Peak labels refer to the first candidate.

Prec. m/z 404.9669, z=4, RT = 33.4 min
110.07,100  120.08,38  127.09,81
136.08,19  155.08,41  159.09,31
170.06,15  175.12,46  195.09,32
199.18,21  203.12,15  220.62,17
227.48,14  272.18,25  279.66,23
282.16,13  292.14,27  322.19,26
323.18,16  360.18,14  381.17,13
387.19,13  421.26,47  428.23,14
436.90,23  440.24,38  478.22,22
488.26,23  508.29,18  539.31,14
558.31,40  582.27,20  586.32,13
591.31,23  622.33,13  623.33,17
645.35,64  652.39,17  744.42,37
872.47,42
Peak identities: 110.07 H immonium | 120.08 F immonium | 127.09 a2 | 155.08 b2 | 159.09 W immonium | 175.12 y1 | 195.09 internal-GH | 279.66 y4++ | 292.14 internal-PGH | 322.19 y2 | 323.18 y5++ | 381.17 internal-GHW | 421.26 y3 | 428.23 y7-NH3++ | 436.90 y10+++ | 478.22 internal-PGHW | 488.26 y12+++ | 558.31 y4 | 586.32 y9++ | 591.31 internal-PGHWI | 645.35 y5 | 744.42 y6 | 872.47 y7
First choice: GPPGHWIQVSHVFR [secure]
Mods: none; Mass error: +0.8 ppm; Intensity explained: 73%; Source protein: F-box only protein 50 (NCCRP1, G3N3T9); Location: 207-220; Observed mass: 1615.838 Da; Residues whose order the peaks leave open: G1-P2, P3-G4, W6-I7

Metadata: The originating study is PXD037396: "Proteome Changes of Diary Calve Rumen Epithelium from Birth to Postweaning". The specimen is from Bos taurus. Conditions of this sample: strain: Holstein; material: rumen epithelium. Digestion of the proteins employed trypsin. These are HCD spectra acquired on Q Exactive HF.